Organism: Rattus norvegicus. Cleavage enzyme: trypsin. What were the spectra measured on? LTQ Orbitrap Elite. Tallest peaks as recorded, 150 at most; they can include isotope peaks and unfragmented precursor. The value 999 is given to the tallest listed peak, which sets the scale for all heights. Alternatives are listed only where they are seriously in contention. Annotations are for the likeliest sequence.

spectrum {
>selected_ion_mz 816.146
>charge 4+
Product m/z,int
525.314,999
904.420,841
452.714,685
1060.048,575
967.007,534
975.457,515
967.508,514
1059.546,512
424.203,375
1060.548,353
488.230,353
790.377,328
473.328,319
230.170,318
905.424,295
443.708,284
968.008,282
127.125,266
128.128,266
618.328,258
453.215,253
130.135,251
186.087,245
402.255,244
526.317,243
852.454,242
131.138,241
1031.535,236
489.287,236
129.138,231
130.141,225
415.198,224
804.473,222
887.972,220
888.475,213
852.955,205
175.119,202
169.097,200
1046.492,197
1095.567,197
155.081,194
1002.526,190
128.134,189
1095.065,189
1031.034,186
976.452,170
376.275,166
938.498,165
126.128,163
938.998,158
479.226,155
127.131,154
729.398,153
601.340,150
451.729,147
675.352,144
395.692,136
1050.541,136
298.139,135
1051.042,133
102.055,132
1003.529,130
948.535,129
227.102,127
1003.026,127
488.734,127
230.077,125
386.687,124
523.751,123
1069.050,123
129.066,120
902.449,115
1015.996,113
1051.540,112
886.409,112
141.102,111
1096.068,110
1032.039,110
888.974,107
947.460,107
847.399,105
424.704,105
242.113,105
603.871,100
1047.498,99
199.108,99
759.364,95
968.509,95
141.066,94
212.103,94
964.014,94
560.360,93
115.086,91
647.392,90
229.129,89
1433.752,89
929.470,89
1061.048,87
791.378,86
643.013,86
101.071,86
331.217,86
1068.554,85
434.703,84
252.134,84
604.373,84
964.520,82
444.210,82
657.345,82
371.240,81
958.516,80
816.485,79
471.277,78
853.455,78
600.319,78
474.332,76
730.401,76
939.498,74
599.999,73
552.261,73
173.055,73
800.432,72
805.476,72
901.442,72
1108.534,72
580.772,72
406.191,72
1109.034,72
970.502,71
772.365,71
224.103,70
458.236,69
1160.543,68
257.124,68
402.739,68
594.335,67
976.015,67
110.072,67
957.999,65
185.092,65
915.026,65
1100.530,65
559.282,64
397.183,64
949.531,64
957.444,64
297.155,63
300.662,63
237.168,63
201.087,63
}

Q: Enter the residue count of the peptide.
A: Number of residues: 34.

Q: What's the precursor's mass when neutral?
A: 3260.555 Da, i.e. (m/z − 1.00728) × 4.

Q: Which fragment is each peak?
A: y1 +R (175.119), y3 +PV (371.240), y5 +PG (525.314), y8 +PLS(+79.97) (902.449), y8++ (451.729), y10++ +GS (523.751), y18++ (901.442), y21++ +GTA (1015.996), b1 +(+229.16)-T (331.217), b2 +A (402.255), b3 +S (489.287), b4 +E (618.328), b5 +G (675.352), b6 +D (790.377), b7 +G (847.399), b8 +G (904.420), b9 +A (975.457), b10 +A (1046.492), b12 +GG (1160.543), b24++ (1108.534), y6-H3PO4 (594.335), y8-H3PO4 (804.473), y8-H3PO4++ (402.739), y15-H3PO4 (1433.752), y18-H3PO4++ (852.454), y19-H3PO4++ (887.972), y20-H3PO4++ (938.498), y21-H3PO4++ (967.007), y22-H3PO4++ (1002.526), y23-H3PO4++ (1031.034), y24-H3PO4++ (1059.546), y25-H3PO4++ (1095.065), b3-H2O (471.277), b4-H2O (600.319), b5-H2O (657.345), b6-H2O (772.365), b8-H2O (886.409), b9-H2O (957.444), a9 (947.460), internal-GA-CO (101.071), internal-GA (129.066), internal-PG (155.081), internal-GD (173.055), internal-SP (185.092), internal-GGA (186.087), internal-GSP-H2O (224.103), internal-GDG (230.077), internal-GSP (242.113), internal-PGP (252.134), internal-GGAA (257.124), internal-PMSV (415.198), imm. E (102.055), tag ion (230.170), reporter ion (126.128), reporter ion (127.125), reporter ion (127.131), reporter ion (128.128), reporter ion (128.134), reporter ion (129.138), reporter ion (130.135), reporter ion (130.141), reporter ion (131.138), y5 isotope (526.317), b6 isotope (791.378), y8-H3PO4 isotope (805.476), y18-H3PO4++ isotope (852.955), y18-H3PO4++ 2nd isotope (853.455), y19-H3PO4++ isotope (888.475), y19-H3PO4++ 2nd isotope (888.974), b8 isotope (905.424), y20-H3PO4++ isotope (938.998), y20-H3PO4++ 2nd isotope (939.498), y21-H3PO4++ isotope (967.508), y21-H3PO4++ 2nd isotope (968.008), y21-H3PO4++ 3rd isotope (968.509), b9 isotope (976.452), y22-H3PO4++ isotope (1003.026), y22-H3PO4++ 2nd isotope (1003.529), y23-H3PO4++ isotope (1031.535), y23-H3PO4++ 2nd isotope (1032.039), b10 isotope (1047.498), y24-H3PO4++ isotope (1060.048), y24-H3PO4++ 2nd isotope (1060.548), y24-H3PO4++ 3rd isotope (1061.048), y25-H3PO4++ isotope (1095.567), y25-H3PO4++ 2nd isotope (1096.068), b24++ isotope (1109.034)

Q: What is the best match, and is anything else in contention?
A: (+229.16)-TASEGDGGAAGGAGTAGGRPMSVAGSPLS(+79.97)PGPVR
ID confidence: 0.99

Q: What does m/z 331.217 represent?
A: The ion observed at m/z 331.217 is b1. It represents the first residue (T), charge 1+.